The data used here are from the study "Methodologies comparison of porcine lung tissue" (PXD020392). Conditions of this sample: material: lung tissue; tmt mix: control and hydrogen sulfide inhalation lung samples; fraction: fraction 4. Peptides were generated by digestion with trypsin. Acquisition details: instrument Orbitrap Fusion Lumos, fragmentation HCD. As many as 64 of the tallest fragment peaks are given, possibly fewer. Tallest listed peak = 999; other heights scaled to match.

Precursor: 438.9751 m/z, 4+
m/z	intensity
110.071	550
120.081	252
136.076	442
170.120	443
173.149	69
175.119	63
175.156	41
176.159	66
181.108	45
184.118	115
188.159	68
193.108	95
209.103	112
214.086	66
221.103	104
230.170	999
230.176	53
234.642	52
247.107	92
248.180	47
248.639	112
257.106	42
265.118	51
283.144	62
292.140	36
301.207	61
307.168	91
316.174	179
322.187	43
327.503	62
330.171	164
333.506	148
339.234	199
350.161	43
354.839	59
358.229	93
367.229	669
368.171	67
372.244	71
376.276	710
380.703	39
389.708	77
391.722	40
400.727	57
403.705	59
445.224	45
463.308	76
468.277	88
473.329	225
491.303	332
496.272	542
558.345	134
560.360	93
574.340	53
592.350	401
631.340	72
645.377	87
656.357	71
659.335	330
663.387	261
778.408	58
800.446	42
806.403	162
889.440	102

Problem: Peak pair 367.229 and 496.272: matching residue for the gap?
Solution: Gap 129.043: glutamate (E), residue mass 129.043.

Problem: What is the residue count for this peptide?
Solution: Peptide length = 10 residues.

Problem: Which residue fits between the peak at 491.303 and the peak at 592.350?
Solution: The difference is 101.047, which corresponds to threonine (T), residue mass 101.048.

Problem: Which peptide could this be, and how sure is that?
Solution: (tmt)-HEYFM(ox)HATDK(tmt) - 99%

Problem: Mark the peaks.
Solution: 110.07 = imm(H), 120.08 = imm(F), 136.08 = imm(Y), 181.11 = int. HA-CO, 184.12 = b1(2+), 209.10 = int. HA, 230.17 = intact tag, 248.64 = b2(2+), 330.17 = b3(2+), 339.23 = a1, 367.23 = b1, 376.28 = y1, 391.72 = y5-H2O(2+), 400.73 = y5(2+), 403.71 = b4(2+), 468.28 = a2, 491.30 = y2, 496.27 = b2, 574.34 = y3-H2O, 592.35 = y3, 631.34 = a3, 645.38 = y4-H2O, 659.34 = b3, 663.39 = y4, 778.41 = a4, 800.45 = y5, 806.40 = b4, 889.44 = b5-CH4SO